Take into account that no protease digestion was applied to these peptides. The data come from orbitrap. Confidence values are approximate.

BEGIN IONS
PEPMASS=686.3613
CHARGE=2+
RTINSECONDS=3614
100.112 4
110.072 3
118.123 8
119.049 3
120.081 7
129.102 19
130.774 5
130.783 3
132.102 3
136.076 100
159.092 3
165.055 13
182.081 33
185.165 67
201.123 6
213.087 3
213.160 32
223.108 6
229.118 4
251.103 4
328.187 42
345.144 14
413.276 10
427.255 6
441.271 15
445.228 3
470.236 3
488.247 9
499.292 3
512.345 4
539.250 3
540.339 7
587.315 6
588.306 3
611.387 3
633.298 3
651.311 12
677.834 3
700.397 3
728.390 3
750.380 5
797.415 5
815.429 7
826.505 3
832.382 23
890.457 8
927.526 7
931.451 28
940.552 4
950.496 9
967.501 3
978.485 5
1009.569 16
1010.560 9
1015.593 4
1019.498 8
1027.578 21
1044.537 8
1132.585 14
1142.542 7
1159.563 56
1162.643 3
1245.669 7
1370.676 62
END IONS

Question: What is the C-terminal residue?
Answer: It is tyrosine (Y).

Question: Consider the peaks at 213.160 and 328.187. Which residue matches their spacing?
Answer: A gap of 115.027 fits aspartate (D), residue mass 115.027.

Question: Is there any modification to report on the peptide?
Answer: No, there is none to report.

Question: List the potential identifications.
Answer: LVDIVKGTNSYY - high, 99%

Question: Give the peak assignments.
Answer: 136.076 Imm-Y | 182.081 y1 | 185.165 a2 | 201.123 internal-DI-CO | 213.160 b2 | 223.108 internal-SY-CO | 229.118 internal-DI | 251.103 internal-SY | 328.187 b3 | 345.144 y2 | 413.276 a4 | 427.255 internal-VDIV | 441.271 b4 | 512.345 a5 | 540.339 b5 | 587.315 b11-NH3 2+ | 826.505 b8 | 832.382 y7 | 931.451 y8 | 940.552 b9 | 1009.569 b10-H2O | 1010.560 b10-NH3 | 1027.578 b10 | 1044.537 y9 | 1142.542 y10-NH3 | 1159.563 y10